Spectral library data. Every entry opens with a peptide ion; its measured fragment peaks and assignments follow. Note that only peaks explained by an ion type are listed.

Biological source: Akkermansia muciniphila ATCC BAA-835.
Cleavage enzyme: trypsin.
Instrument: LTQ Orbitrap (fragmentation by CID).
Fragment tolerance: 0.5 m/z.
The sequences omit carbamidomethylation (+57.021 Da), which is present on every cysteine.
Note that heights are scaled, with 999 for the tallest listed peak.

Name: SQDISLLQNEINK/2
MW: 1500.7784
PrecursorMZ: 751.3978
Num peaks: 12
261.1 170 y2
444.1 150 b4
531.1 272 b5
617.2 391 y5
728.3 375 y6-NH3
739.0 872 b7-H2O
858.2 552 y7
982.4 232 b9-NH3
1058.3 999 y9
1128.2 151 b10
1241.5 361 b11
1286.4 537 y11
Certainty: firm, 99%